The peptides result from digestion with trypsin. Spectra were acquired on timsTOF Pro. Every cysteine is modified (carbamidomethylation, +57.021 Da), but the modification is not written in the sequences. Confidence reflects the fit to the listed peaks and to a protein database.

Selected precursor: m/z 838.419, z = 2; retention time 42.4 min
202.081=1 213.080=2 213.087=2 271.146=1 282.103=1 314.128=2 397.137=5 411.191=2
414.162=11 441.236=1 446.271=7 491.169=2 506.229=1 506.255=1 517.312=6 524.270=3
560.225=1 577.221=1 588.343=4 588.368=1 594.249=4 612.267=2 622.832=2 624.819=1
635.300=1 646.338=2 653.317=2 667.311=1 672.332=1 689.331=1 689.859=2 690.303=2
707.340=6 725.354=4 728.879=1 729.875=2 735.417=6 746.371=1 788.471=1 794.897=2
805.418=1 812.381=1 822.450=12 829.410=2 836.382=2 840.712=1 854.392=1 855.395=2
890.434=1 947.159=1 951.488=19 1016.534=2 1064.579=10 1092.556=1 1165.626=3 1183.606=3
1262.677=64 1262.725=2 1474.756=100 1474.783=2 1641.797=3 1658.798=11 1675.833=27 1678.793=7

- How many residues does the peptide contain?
  Length: 16 residues.

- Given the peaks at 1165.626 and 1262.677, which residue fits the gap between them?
  They sit 97.051 apart, and that matches proline (P) (residue mass 97.053).

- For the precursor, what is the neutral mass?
  Mass (neutral) 1674.823 Da, computed as (m/z − 1.00728) × 2.

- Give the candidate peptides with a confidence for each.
  SNPDPTLESFAASLAR, 99%

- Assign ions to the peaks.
  202.08 [b2] | 213.09 [int. PD] | 397.14 [b4-NH3] | 411.19 [int. PDPT] | 414.16 [b4] | 441.24 [int. PTLE] | 446.27 [y4] | 517.31 [y5] | 524.27 [y10-NH3++] | 588.34 [y6] | 594.25 [b6-H2O] | 612.27 [b6] | 622.83 [y12-H2O++] | 653.32 [int. PDPTLE] | 707.34 [b7-H2O] | 725.35 [b7] | 728.88 [y14-H2O++] | 735.42 [y7] | 794.90 [y15++] | 805.42 [y8-NH3] | 822.45 [y8] | 829.41 [p-H2O++] | 836.38 [b8-H2O] | 854.39 [b8] | 951.49 [y9] | 1064.58 [y10] | 1165.63 [y11] | 1262.68 [y12] | 1474.76 [y14] | 1675.83 [p]

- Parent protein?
  Small-conductance mechanosensitive channel (mcsS, A0A0H3CDV2), residues 72 to 87.

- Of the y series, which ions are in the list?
  y4, y5, y6, y7, y8, y9, y10, y11, y12, y14 and y15.

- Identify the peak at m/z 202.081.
  The peak at m/z 202.081 is the ion b2, which here means the first 2 residues (SN), charge 1+.